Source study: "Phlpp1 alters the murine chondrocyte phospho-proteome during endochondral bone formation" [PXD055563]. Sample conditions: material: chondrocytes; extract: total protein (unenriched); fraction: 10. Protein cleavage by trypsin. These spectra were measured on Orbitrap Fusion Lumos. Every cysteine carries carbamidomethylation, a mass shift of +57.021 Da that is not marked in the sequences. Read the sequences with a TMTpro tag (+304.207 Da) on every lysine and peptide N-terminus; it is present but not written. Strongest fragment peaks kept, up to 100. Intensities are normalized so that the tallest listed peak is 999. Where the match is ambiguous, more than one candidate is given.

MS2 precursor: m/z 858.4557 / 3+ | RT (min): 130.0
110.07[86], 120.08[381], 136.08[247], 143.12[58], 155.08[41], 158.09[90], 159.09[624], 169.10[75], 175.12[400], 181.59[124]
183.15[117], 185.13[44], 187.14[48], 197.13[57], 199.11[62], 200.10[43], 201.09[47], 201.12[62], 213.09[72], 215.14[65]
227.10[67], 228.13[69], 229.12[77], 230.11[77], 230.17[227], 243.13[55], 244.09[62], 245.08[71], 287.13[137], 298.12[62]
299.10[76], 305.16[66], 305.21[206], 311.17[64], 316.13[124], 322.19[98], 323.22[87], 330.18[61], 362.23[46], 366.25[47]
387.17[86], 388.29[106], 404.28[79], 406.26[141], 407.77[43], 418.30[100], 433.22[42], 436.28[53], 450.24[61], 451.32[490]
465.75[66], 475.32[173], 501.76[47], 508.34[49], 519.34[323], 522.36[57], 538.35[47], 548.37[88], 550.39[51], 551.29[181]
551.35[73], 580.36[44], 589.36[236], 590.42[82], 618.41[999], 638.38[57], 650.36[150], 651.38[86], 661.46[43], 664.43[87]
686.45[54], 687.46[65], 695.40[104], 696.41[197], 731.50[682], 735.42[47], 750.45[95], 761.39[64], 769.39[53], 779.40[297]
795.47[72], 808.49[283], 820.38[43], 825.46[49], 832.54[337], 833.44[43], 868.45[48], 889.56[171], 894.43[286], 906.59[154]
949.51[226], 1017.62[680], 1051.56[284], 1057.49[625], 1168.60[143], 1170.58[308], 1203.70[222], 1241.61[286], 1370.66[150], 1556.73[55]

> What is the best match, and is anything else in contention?
TLVLTGQWEALYDEVTQFR
Confidence: 99%

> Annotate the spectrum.
y(1) +R = 175.12, y(2) +F = 322.19, y(3) +Q = 450.24, y(4) +T = 551.29, y(5) +V = 650.36, y(6) +E = 779.40, y(7) +D = 894.43, y(8) +Y = 1057.49, y(9) +L = 1170.58, y(10) +A = 1241.61, y(11) +E = 1370.66, y(12) +W = 1556.73, b(1) +T = 406.26, b(2) +L = 519.34, b(3) +V = 618.41, b(4) +L = 731.50, b(5) +T = 832.54, b(6) +G = 889.56, b(7) +Q = 1017.62, b(8) +W = 1203.70, y(1)-NH3 = 158.09, y(2)-NH3 = 305.16, y(3)-NH3 = 433.22, y(6)-H2O = 761.39, a(3) = 590.42, internal AL = 185.13, internal LT-CO = 187.14, internal LT-H2O = 197.13, internal EA = 201.09, internal VT = 201.12, internal LT = 215.14, internal EV = 229.12, internal TQ = 230.11, internal DE = 245.08, internal TGQ = 287.13, internal WE-H2O = 298.12, internal WE = 316.13, internal WEA = 387.17, immonium F = 120.08, immonium Y = 136.08, immonium W = 159.09, whole tag = 305.21

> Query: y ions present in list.
y1, y2, y3, y4, y5, y6, y7, y8, y9, y10, y11 and y12.

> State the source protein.
Deoxyribose-phosphate aldolase (Dera, Q91YP3), residues 161 to 179.

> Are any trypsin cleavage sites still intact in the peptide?
None were missed.